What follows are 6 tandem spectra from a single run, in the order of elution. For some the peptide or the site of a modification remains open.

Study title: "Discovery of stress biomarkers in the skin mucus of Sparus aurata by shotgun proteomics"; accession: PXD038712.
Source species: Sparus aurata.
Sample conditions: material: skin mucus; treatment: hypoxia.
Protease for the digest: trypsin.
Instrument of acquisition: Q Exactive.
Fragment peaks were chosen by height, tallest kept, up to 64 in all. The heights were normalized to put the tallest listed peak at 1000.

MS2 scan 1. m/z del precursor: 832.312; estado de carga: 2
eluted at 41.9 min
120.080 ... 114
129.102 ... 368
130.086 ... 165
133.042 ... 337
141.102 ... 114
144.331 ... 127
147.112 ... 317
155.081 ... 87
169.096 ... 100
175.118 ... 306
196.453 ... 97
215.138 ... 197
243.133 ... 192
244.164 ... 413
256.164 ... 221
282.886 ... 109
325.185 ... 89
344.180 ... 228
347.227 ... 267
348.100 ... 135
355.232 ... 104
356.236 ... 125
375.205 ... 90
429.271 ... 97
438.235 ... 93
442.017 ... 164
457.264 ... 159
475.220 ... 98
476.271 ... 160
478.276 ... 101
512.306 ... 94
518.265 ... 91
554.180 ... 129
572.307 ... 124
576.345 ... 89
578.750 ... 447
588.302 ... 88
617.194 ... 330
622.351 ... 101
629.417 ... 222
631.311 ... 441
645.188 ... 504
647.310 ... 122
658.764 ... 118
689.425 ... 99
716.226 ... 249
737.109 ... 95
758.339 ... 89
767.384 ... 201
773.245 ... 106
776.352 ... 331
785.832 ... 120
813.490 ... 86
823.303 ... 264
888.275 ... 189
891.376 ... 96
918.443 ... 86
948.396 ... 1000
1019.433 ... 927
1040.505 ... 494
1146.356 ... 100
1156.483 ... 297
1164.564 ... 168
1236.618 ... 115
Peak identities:
| m/z | ion |
|---|---|
| 175.118 | y1 +R |
| 518.265 | y4 +NQT |
| 647.310 | y5 +E |
| 776.352 | y6 +E |
| 891.376 | y7 +D |
| 948.396 | y8 +G |
| 1019.433 | y9 +A |
| 1156.483 | y10 +H |
| 578.750 | y10 2+ |
| 658.764 | y11 2+ +C(+57.02) |
| 348.100 | b3 +C(+39.99)GF |
| 645.188 | b5 +C(+57.02)H |
| 716.226 | b6 +A |
| 773.245 | b7 +G |
| 888.275 | b8 +D |
| 1146.356 | b10 +EE |
| 758.339 | y6-H2O |
| 617.194 | a5 |
| 823.303 | prec-H2O 2+ |
| 120.080 | F immonium |
| 133.042 | C(cam) immonium |
Suggested sequence: C(+39.99)GFC(+57.02)HAGDEENQTR [0.70]

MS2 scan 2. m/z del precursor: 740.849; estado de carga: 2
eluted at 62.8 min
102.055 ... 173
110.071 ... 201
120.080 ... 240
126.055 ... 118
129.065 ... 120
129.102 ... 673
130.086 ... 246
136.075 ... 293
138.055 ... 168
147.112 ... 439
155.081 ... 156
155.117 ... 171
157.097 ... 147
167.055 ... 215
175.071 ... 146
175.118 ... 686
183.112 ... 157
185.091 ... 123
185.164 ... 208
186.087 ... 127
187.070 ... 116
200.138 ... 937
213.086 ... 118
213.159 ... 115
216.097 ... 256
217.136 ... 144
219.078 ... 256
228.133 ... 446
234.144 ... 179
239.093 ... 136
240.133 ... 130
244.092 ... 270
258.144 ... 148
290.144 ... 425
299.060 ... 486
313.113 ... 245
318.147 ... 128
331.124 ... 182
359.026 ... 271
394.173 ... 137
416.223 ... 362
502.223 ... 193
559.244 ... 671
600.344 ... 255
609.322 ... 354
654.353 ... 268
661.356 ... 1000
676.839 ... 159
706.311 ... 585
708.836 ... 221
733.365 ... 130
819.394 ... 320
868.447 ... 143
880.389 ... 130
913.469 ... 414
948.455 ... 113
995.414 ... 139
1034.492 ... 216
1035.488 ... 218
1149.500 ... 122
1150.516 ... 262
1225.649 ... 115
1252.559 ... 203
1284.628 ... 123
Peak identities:
| m/z | ion |
|---|---|
| 147.112 | y1 +K |
| 234.144 | y2 +S |
| 394.173 | y3 +C(+57.02) |
| 880.389 | y7 |
| 995.414 | y8 +D |
| 1252.559 | y11 +GTV |
| 228.133 | b2 +NI |
| 129.102 | y1-H2O |
| 130.086 | y1-NH3 |
| 200.138 | a2 |
Suggested sequence: NIGTVDAQTWC(+57.02)SK as its M+1 isotope [0.85]
Molecular formula: C62H98N18O22S
Explained intensity: 21%
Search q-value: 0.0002
Protein: Deoxyribonuclease-2-alpha (LOC115590480, A0A671VJW3)
Position in protein: 245-257

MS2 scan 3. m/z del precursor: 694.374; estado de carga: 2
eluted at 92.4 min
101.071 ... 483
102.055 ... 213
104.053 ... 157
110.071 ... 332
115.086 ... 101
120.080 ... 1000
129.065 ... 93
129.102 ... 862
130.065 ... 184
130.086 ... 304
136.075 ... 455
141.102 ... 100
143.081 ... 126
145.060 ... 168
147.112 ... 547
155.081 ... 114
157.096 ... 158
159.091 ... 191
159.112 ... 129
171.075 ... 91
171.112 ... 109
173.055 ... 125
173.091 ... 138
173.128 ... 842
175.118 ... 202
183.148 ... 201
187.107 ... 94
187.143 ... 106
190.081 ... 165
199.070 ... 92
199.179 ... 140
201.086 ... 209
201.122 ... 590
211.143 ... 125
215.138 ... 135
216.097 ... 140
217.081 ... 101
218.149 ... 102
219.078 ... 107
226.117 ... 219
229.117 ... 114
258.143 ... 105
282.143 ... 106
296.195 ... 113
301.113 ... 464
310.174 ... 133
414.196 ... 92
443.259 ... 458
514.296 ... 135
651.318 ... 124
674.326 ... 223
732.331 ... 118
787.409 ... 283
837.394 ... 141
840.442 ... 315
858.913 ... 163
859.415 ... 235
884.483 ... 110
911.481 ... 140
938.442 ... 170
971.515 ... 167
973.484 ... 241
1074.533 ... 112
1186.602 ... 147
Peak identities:
| m/z | ion |
|---|---|
| 147.112 | y1 +K |
| 310.174 | y2 +Y |
| 884.483 | y8 |
| 971.515 | y9 +S |
| 1186.602 | y12 +SGA |
| 201.122 | b2 +SL |
| 129.102 | y1-H2O |
| 130.086 | y1-NH3 |
| 173.128 | a2 |
| 216.097 | int. SGA |
| 258.143 | int. LSG |
| 136.075 | Y immonium |
Suggested sequence: SLSGASGGYLALYK as its M+1 isotope [0.65]; alternatively LSIYAPLEEQPK [0.05]

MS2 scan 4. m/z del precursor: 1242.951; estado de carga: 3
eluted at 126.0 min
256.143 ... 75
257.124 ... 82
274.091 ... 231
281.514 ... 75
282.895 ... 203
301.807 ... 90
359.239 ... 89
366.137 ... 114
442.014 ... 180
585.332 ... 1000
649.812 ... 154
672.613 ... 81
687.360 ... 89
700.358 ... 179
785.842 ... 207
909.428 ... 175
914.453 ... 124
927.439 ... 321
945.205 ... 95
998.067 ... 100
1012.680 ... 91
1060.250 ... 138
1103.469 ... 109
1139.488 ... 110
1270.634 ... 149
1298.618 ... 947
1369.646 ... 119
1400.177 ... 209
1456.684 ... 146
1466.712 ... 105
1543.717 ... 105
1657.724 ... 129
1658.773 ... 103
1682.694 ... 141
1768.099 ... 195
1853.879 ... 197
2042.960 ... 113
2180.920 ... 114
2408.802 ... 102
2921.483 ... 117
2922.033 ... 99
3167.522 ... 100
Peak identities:
| m/z | ion |
|---|---|
| 359.239 | y3 +LAR |
| 585.332 | y5 +PE |
| 700.358 | y6 +D |
| 914.453 | y8 +DV |
| 1298.618 | y12 |
| 649.812 | y12 2+ |
| 1369.646 | y13 +A |
| 1456.684 | y14 +S |
| 1543.717 | y15 +S |
| 1853.879 | y18 +PVN |
| 1400.177 | y27 2+ |
| 927.439 | b10 |
| 909.428 | b10-H2O |
Suggested sequence: ADPTPVTSSAPPVSTLYTSPVNSSAPSAEDVDPELAR as its M+1 isotope [0.90]
Molecular formula: C160H253N41O61
Explained intensity: 52%
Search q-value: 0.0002
Protein: Hepatocyte growth factor-regulated tyrosine kinase substrate (HGS, A0A671YZJ3)
Position in protein: 287-323

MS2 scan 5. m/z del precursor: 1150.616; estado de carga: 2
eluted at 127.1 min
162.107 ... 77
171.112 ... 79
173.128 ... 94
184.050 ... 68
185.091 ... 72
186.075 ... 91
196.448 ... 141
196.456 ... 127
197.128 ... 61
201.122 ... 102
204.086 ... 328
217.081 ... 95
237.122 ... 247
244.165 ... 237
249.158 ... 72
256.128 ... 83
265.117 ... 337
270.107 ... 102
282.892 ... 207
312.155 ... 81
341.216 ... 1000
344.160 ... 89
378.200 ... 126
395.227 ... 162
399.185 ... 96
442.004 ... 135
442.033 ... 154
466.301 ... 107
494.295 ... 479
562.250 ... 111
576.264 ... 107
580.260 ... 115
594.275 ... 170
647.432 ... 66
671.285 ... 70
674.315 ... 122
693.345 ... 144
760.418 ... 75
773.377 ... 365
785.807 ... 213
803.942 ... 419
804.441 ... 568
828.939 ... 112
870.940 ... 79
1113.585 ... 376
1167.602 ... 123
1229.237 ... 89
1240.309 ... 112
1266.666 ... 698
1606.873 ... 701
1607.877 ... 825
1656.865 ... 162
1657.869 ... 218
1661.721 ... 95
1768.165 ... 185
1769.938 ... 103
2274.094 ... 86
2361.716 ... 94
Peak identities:
| m/z | ion |
|---|---|
| 244.165 | y2 +PK |
| 341.216 | y3 +P |
| 1113.585 | y11 |
| 1606.873 | y16 |
| 803.942 | y16 2+ |
| 265.117 | b2 +TY |
| 378.200 | b3 +I |
| 594.275 | b5 +TD |
| 693.345 | b6 +V |
| 494.295 | y5-NH3 |
| 576.264 | b5-H2O |
| 237.122 | a2 |
| 312.155 | int. DVP |
| 395.227 | int. PPSL |
| 804.441 | y16 2+ iso1 |
| 1607.877 | y16 iso1 |
Suggested sequence: TYITDVPPSLVPYTSGPAVPPK as its M+1 isotope [0.90]
Molecular formula: C108H167N23O32
Explained intensity: 51%
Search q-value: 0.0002
Protein: LIM domain containing preferred translocation partner in lipoma (LPP, A0A671UR65)
Position in protein: 313-334

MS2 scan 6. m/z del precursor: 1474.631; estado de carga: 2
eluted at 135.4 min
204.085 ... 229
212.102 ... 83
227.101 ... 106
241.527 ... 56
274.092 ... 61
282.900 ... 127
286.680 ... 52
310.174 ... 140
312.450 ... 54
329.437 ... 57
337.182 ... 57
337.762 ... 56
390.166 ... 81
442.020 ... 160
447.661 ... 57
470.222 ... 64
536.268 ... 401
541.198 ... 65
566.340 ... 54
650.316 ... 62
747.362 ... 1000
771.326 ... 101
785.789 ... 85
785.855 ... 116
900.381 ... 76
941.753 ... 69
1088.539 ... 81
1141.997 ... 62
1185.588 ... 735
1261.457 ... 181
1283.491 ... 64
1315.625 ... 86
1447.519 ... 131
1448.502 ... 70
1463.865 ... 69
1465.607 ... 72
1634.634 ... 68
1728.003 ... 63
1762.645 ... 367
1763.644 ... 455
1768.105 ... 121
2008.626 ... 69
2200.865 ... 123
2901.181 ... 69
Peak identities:
| m/z | ion |
|---|---|
| 310.174 | y2 +YK |
| 536.268 | y4 +PE |
| 650.316 | y5 +N |
| 747.362 | y6 +P |
| 1088.539 | y9 +PMI |
| 1185.588 | y10 +P |
| 470.222 | b4 |
| 771.326 | b6 +WD |
| 1261.457 | b10 |
| 1447.519 | b12 +GE |
| 1762.645 | b14 +WE |
| 2200.865 | b18 |
| 337.182 | b3-H2O |
| 1465.607 | prec-NH3 2+ |
| 212.102 | int. PN |
| 227.101 | int. PE |
| 390.166 | int. PEY |
| 1763.644 | b14 iso1 |
Suggested sequence: KPEDWDEDMDGEWEPPMIPNPEYK as its M+1 isotope [0.90]
Molecular formula: C131H183N29O45S2
Explained intensity: 67%
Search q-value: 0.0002